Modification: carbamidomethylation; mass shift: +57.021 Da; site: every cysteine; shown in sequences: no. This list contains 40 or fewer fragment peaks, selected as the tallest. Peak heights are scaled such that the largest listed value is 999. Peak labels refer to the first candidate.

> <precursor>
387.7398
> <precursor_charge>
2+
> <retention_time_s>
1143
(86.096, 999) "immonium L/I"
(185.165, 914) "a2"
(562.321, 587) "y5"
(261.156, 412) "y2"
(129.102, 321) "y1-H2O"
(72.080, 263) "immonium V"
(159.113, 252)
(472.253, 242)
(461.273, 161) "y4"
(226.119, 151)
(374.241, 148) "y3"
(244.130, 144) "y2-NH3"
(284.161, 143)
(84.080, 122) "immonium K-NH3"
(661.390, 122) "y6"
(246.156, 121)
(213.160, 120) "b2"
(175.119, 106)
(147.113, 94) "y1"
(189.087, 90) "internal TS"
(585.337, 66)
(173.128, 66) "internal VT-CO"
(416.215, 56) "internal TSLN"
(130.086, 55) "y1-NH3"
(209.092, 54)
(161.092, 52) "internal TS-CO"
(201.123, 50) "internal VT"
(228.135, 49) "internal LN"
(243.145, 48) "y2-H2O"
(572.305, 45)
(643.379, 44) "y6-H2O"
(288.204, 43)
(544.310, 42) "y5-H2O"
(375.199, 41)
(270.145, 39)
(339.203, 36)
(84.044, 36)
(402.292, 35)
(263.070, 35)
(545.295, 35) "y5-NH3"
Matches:
  LVTSLNK | near certain, 99%
Molecular formula: C34H63N9O11; Theoretical neutral mass: 773.4647 Da; Share of listed intensity explained: 78%; Bond coverage: 6 of 6; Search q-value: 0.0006

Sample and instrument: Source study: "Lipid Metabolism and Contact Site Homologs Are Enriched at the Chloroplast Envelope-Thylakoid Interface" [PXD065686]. The biological material was derived from Lathyrus oleraceus. The sample: material: chloroplast membrane fraction; extract: sucrose gradient membrane fraction, in-gel tryptic digest. The sample was digested using trypsin. The measurements were made on Orbitrap Eclipse.